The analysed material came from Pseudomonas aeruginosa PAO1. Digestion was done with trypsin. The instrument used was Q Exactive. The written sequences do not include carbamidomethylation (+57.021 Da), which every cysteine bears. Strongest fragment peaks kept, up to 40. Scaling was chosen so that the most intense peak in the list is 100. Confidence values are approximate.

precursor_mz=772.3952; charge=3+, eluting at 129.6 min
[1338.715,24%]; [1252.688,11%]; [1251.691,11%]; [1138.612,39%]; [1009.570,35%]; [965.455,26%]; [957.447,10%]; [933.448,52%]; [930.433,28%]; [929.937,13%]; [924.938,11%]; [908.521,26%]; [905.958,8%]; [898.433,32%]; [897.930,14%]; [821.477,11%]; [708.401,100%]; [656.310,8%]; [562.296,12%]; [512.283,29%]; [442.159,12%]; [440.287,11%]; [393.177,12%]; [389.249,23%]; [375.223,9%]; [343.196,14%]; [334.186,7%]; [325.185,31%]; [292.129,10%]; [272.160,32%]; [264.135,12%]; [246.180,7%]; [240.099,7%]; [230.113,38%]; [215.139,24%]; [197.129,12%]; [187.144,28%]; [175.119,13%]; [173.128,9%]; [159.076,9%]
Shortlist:
#1 ITQYVDEQSIETSLPVHEVK - almost certain, 99%
Error: -2.4 ppm
Bond coverage: 12 of 19
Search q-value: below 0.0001
Species: Pseudomonas aeruginosa
Residues whose order the peaks leave open: I1-T2, Y4-Q8, P15-V16, V19-K20
Fragment matches:
| m/z | ion |
|---|---|
| 246.180 | y2+ |
| 375.223 | y3+ |
| 512.283 | y4+ |
| 708.401 | y6+ |
| 821.477 | y7+ |
| 908.521 | y8+ |
| 1009.570 | y9+ |
| 1138.612 | y10+ |
| 1251.691 | y11+ |
| 1338.715 | y12+ |
| 215.139 | b2+ |
| 343.196 | b3+ |
| 197.129 | b2-H2O+ |
| 325.185 | b3-H2O+ |
| 187.144 | a2+ |
| 230.113 | TQ internal |
| 264.135 | QY-CO internal |
| 292.129 | QY internal |
| 334.186 | PVH internal |
| 393.177 | TQY internal |
| 562.296 | PVHEV internal |
| 1252.688 | y11+ isotope |